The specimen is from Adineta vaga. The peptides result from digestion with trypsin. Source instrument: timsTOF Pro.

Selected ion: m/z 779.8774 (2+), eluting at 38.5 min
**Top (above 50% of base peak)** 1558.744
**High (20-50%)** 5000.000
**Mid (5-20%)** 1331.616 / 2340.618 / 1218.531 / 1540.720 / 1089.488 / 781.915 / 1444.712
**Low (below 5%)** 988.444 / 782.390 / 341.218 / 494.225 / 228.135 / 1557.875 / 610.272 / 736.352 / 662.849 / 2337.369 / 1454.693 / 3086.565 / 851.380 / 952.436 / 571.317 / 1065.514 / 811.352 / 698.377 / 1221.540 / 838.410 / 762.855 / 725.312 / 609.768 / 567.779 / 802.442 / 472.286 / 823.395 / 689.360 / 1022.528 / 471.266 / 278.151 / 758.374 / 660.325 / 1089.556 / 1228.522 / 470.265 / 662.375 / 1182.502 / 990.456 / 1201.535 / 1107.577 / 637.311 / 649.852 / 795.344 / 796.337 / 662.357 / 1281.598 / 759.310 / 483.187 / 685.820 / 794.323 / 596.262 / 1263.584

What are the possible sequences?
1. NLIETHDEISEMK	confident

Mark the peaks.
1558.744 is p, 1331.616 is y11, 1218.531 is y10, 1089.488 is y9, 1444.712 is y12, 988.444 is y8, 341.218 is b3, 494.225 is y4, 228.135 is b2, 736.352 is y6, 851.380 is y7, 952.436 is b8, 571.317 is b5, 1065.514 is b9, 609.768 is y10 2+, 567.779 is b10-H2O 2+, 823.395 is b7, 278.151 is y2, 470.265 is b4, 1281.598 is b11, 483.187 is internal ETHD, 1263.584 is b11-H2O